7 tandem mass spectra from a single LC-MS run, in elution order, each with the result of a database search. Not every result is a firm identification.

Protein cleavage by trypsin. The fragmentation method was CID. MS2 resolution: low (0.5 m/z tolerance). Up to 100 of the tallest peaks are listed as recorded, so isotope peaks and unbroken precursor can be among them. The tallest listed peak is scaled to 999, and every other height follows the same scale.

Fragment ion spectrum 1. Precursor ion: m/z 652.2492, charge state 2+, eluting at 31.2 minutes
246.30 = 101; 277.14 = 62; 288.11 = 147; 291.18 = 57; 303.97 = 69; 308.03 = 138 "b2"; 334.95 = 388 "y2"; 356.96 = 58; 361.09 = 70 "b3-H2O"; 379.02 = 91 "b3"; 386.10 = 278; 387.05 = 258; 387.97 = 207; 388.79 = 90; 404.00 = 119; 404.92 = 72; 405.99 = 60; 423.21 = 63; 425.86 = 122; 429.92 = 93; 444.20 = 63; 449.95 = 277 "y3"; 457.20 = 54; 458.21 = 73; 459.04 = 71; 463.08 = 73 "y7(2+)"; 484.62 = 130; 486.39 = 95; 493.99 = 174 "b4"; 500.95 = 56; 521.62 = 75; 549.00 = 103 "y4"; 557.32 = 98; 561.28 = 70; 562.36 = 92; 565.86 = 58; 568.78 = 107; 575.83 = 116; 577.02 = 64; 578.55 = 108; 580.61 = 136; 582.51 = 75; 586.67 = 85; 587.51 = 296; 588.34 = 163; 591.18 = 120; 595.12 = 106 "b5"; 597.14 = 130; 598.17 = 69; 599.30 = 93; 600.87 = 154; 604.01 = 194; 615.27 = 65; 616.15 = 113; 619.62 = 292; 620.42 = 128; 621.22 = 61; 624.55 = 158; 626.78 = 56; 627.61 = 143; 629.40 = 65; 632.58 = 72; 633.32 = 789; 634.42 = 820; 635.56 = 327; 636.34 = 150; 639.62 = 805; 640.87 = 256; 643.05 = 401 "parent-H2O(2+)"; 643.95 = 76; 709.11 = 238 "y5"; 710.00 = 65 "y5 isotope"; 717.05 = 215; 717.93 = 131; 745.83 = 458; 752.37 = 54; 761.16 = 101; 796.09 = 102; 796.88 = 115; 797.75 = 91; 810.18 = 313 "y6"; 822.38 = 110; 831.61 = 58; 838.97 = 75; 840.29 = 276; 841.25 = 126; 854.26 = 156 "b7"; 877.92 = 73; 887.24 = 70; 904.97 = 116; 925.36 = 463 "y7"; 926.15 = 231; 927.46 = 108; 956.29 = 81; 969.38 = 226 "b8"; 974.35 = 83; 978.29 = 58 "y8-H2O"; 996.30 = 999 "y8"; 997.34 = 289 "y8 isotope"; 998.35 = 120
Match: FC[Carbamidomethyl]AN[Deamidated]TC[Carbamidomethyl]VDC[Carbamidomethyl]R
Conf.: high

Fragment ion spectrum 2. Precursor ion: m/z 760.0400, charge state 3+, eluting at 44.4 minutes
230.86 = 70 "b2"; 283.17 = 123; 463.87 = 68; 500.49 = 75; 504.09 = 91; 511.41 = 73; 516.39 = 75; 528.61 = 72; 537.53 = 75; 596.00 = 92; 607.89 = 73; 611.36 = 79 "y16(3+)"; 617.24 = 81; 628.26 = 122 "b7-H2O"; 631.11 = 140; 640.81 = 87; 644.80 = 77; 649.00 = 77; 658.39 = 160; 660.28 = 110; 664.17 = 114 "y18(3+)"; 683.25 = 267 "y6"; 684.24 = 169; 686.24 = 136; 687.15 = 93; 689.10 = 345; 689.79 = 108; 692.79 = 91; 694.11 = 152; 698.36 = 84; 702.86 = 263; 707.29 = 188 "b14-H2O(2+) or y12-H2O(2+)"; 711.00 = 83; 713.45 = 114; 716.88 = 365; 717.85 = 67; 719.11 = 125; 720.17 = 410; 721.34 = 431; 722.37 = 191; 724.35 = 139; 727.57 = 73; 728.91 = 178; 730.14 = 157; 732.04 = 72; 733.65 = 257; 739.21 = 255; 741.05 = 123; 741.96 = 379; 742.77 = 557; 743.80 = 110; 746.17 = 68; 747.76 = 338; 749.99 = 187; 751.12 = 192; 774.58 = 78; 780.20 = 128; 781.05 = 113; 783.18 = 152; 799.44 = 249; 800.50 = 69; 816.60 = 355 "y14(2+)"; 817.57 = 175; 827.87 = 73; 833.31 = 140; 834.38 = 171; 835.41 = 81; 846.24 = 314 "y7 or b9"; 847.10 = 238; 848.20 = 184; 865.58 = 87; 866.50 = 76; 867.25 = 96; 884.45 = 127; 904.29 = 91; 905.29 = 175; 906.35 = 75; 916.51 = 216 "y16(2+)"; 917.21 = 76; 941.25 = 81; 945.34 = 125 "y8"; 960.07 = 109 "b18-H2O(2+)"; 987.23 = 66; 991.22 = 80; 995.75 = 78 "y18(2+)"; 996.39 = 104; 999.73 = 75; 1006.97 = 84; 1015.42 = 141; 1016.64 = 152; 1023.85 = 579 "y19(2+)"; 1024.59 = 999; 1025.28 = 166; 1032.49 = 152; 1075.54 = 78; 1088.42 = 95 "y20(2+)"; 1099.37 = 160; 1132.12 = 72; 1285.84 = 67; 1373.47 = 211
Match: TEGGTTVTVKDDQVYPMNPPK selected as M+1
Conf.: fairly high

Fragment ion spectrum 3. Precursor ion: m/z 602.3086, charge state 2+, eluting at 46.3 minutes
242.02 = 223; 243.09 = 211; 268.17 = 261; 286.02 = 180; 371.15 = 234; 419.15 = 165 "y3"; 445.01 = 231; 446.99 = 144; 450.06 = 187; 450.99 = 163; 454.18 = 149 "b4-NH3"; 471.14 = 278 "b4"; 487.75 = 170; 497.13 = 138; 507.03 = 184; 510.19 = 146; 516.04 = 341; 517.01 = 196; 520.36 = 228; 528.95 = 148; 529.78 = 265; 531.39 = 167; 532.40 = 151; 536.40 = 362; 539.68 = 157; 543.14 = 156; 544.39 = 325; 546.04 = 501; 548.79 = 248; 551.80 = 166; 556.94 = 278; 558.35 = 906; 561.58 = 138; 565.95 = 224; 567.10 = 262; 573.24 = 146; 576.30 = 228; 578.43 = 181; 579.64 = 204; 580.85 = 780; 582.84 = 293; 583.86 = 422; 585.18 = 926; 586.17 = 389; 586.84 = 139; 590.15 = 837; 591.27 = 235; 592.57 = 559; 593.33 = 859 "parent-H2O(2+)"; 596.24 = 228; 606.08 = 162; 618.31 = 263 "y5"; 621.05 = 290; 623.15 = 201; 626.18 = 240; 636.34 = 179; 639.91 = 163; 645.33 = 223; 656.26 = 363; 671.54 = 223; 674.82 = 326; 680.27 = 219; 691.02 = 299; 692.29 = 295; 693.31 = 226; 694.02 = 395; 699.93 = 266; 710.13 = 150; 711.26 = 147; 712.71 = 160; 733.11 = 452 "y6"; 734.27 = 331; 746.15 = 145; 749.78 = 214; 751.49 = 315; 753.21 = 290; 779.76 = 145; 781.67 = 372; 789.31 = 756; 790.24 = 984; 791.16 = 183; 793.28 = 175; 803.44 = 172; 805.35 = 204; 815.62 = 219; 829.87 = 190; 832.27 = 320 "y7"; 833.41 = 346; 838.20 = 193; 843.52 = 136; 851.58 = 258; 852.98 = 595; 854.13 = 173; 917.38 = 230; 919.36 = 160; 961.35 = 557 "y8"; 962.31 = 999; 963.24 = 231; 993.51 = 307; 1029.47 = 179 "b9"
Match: IQ[Deamidated]EVDAQMLR
Conf.: very low
Other contenders: IQEVDAQ[Deamidated]MLR (very low)
These differ only in where the modification sits.

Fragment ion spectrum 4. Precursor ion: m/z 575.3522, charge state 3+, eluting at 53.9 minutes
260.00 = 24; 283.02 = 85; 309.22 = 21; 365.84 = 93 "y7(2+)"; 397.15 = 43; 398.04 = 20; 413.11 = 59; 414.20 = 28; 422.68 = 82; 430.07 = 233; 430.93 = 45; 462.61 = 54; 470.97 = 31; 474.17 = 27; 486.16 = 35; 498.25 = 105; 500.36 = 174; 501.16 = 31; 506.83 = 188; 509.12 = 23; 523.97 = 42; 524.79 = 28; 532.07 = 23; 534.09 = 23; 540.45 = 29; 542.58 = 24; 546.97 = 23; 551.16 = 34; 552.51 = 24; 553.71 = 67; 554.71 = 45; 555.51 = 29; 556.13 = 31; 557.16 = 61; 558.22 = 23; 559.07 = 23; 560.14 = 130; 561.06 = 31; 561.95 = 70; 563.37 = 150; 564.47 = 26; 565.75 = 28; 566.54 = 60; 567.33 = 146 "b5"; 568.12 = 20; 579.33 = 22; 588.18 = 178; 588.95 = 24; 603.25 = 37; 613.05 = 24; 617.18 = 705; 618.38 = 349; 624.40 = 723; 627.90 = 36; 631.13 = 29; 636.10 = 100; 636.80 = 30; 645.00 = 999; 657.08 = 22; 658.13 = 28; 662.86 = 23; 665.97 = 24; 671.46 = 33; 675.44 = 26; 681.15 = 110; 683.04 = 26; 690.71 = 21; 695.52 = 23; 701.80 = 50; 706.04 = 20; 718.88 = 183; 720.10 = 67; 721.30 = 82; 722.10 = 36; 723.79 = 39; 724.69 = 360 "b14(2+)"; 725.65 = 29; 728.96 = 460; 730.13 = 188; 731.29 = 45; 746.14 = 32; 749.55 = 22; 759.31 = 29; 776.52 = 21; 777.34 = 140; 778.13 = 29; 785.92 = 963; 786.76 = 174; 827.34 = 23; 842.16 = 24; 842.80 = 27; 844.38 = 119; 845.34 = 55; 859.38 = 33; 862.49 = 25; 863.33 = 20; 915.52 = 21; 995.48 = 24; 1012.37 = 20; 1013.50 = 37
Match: LSRPLSQLPGKALSVR selected as M+2
Conf.: fairly high

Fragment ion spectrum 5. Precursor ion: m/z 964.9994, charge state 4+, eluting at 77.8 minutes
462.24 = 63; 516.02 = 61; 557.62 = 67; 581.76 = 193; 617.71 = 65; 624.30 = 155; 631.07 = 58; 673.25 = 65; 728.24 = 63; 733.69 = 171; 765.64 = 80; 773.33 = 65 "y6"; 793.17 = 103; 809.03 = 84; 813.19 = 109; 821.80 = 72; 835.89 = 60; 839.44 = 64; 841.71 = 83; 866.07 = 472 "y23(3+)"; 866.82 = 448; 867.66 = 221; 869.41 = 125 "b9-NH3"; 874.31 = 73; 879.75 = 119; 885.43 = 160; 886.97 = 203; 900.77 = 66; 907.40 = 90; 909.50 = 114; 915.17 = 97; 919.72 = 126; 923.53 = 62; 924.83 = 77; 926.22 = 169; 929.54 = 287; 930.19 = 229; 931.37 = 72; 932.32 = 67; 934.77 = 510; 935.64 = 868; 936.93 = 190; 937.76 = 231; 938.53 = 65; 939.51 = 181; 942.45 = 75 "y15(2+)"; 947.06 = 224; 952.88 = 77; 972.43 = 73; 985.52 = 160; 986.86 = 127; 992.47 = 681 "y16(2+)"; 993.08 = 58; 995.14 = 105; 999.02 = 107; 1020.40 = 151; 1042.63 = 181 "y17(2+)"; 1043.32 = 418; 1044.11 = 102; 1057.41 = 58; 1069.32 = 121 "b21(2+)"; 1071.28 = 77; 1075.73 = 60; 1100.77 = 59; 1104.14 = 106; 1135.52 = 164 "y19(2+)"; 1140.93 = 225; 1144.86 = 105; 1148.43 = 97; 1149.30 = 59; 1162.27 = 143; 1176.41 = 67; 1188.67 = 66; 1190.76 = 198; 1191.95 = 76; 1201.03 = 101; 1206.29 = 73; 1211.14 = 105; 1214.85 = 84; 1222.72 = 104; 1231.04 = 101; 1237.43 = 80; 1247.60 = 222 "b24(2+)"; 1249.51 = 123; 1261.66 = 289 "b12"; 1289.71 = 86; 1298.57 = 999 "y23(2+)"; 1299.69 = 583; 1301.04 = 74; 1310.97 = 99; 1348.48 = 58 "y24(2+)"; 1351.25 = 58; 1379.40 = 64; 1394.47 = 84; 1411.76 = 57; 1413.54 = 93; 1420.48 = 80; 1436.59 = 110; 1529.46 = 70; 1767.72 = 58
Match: SSLLN[Deamidated]ILSGLYVPTAGSVTVYN[Deamidated]KNLSDM[Oxidation]QDLKEIR
Conf.: low
Other contenders: SSLLN[Deamidated]ILSGLYVPTAGSVTVYNKNLSDM[Oxidation]Q[Deamidated]DLKEIR (very low); SSLLN[Deamidated]ILSGLYVPTAGSVTVYNKN[Deamidated]LSDM[Oxidation]QDLKEIR (very low)
These differ only in where the modification sits.

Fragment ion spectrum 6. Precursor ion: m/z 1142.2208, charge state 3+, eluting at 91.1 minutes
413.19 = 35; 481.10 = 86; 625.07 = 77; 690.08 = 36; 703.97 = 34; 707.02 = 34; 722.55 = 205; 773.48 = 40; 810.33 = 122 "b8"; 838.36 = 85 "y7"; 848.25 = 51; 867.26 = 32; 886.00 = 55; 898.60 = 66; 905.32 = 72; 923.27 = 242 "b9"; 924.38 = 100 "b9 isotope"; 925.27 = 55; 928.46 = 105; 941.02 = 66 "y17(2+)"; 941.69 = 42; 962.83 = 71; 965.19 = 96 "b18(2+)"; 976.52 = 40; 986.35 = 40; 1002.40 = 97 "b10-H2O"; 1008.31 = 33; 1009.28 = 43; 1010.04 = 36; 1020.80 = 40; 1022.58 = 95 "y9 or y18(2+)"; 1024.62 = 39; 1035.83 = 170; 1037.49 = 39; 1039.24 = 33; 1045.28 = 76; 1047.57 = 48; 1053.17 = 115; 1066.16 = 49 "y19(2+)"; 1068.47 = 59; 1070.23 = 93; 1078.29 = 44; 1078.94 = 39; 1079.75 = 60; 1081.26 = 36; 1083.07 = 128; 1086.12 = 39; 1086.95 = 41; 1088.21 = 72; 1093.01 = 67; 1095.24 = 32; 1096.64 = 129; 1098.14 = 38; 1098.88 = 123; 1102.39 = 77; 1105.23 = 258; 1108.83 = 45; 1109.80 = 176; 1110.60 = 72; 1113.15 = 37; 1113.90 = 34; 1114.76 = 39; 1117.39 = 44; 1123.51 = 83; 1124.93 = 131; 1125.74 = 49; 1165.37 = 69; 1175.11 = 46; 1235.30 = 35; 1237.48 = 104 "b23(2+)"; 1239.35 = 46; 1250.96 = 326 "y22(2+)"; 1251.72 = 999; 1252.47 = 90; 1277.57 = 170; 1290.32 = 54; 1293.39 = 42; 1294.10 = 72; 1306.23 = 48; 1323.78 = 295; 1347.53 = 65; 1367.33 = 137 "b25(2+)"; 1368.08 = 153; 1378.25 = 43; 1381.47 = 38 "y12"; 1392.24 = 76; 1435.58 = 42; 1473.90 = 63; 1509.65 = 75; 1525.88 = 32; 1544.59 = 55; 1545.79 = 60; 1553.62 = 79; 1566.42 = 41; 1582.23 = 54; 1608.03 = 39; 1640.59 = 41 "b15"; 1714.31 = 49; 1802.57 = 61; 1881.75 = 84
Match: SHNTDAALLPC[Carbamidomethyl]ISYPAFALDDEALFSQTLDK selected as M+1
Conf.: medium

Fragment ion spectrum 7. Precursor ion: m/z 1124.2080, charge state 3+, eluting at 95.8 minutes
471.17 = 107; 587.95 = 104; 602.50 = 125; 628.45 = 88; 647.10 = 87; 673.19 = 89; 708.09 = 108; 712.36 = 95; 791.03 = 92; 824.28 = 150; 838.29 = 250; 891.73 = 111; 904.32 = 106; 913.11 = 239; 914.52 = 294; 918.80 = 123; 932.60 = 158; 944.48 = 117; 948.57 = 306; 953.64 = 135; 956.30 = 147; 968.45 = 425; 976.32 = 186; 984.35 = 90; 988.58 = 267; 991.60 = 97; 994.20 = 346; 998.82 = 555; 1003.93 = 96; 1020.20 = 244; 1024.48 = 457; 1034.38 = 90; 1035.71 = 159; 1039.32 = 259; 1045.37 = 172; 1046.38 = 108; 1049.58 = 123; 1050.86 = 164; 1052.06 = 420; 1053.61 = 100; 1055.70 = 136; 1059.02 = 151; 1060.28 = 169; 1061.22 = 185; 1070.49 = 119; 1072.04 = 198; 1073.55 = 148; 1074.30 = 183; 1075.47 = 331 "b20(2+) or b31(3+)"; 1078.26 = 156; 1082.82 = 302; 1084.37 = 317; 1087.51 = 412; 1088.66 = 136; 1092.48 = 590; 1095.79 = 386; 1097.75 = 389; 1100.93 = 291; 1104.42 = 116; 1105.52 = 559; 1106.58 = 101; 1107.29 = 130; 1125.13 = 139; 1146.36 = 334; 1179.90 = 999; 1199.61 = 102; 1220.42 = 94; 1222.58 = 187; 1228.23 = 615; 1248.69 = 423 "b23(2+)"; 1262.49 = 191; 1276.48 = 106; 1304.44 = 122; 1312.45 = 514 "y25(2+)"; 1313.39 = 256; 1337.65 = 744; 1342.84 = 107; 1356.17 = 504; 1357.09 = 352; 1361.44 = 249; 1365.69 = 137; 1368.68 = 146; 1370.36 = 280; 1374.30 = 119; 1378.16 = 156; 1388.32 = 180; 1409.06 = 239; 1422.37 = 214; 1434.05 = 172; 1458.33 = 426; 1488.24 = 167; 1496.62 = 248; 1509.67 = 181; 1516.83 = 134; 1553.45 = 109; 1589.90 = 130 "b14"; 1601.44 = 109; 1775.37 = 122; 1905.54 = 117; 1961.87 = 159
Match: ERLGSFGSITRQQEGEASSQDMTAQVTSPSGK selected as M+1
Conf.: very low